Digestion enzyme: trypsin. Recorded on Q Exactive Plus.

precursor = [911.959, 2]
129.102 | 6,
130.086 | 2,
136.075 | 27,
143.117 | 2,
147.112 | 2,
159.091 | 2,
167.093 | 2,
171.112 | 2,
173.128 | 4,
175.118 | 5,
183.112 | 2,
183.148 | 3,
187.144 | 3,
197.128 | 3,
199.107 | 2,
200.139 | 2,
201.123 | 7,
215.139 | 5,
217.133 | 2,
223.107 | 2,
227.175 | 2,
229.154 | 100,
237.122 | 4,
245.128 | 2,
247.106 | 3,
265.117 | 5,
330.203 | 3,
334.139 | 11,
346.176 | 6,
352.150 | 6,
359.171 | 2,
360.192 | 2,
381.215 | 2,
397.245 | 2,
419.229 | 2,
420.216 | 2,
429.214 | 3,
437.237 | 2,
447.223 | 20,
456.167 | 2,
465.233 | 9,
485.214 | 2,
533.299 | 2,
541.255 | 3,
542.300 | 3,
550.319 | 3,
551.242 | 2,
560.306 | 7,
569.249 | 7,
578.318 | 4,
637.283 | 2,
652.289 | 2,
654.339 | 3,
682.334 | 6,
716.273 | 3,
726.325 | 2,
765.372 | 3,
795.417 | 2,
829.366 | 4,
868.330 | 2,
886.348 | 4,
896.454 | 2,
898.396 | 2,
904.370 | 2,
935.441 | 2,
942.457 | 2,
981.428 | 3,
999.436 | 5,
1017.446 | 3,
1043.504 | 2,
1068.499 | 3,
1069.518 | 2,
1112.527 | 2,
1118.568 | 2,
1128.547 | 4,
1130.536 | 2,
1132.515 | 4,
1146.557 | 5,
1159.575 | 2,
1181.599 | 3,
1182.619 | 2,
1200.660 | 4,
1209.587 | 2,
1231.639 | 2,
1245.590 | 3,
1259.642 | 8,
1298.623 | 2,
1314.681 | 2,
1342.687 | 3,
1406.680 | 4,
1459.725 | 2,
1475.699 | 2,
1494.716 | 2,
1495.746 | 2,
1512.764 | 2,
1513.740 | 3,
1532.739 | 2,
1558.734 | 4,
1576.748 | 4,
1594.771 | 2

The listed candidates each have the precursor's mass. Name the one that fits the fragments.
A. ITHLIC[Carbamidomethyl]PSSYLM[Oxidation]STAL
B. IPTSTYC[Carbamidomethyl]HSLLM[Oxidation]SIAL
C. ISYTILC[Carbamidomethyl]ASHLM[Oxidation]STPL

Candidate C. Matched b and y ions: 1 for A, 0 for B and 12 for C.

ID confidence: 0.99
What each peak is:
Imm-Y	136.075
TP-CO internal	171.112
a2	173.128
b2-H2O	183.112
TI-CO internal	187.144
TI-H2O internal	197.128
TP internal	199.107
b2	201.123
TI internal	215.139
IL internal	227.175
y2	229.154
YT-CO internal	237.122
YT-H2O internal	247.106
YT internal	265.117
y3	330.203
SYT-H2O internal	334.139
b3-H2O	346.176
SYT internal	352.150
a4	437.237
b4-H2O	447.223
C[Carbamidomethyl]ASH internal	456.167
b4	465.233
SHLM[Oxidation] internal	485.214
a5	550.319
b5-H2O	560.306
b5	578.318
a10	1118.568
b10-H2O	1128.547
y10	1132.515
b10	1146.557
y11-CH4SO	1181.599
y11	1245.590
b11	1259.642
b12-CH4SO	1342.687
b12	1406.680
y13	1459.725
b13-H2O	1475.699
b14-H2O	1576.748
b14	1594.771